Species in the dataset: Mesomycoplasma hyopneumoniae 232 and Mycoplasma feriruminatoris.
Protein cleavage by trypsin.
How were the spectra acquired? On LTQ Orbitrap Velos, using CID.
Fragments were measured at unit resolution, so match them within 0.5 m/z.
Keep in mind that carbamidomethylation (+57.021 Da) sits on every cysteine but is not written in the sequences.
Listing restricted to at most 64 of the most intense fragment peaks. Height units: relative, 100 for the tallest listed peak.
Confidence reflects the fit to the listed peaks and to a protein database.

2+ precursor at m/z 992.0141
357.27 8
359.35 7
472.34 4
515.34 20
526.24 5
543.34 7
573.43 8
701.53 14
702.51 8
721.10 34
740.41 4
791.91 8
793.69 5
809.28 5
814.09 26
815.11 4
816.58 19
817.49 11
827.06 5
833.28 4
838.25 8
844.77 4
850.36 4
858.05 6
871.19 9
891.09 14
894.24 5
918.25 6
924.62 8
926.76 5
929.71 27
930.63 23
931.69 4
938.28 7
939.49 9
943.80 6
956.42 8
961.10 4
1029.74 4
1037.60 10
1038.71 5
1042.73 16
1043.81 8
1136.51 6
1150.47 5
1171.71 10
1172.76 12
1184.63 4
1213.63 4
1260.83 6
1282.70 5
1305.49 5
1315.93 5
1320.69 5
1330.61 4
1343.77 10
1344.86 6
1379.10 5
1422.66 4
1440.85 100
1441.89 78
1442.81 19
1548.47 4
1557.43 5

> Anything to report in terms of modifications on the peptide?
None.

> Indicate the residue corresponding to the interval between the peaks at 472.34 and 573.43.
The residue matching the gap of 101.09 is threonine (T), residue mass 101.05.

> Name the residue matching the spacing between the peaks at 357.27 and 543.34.
The two peaks differ by 186.07; this matches tryptophan (W), residue mass 186.08.

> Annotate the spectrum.
359.35 is y3 +ALR; 472.34 is y4 +L; 573.43 is y5 +T; 701.53 is y7 +GA; 816.58 is y8 +D; 929.71 is y9 +I; 1042.73 is y10 +I; 1171.71 is y11 +E; 1343.77 is y13 +GD; 1440.85 is y14 +P; 721.10 is y14²⁺; 814.09 is y15²⁺ +W; 871.19 is y16²⁺ +N; 357.27 is b3 +IEN; 543.34 is b4 +W; 1282.70 is b11; 526.24 is b4-NH3; 1037.60 is b9-NH3; 515.34 is a4; 702.51 is y7+i; 817.49 is y8+i; 1038.71 is b9-NH3+i; 1043.81 is y10+i; 1344.86 is y13+i; 1441.89 is y14+i

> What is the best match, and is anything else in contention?
IENWPGDEIIDGATLALR (99%)

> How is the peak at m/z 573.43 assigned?
Ion: y5. m/z: 573.43. Corresponds to the last 5 residues (TLALR), charge 1+.

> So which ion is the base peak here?
The signal at m/z 1440.85 is annotated y14: the last 14 residues (PGDEIIDGATLALR), charge 1+.

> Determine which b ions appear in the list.
b3, b4 and b11.

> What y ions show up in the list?
y3, y4, y5, y7, y8, y9, y10, y11, y13, y14, y15 and y16.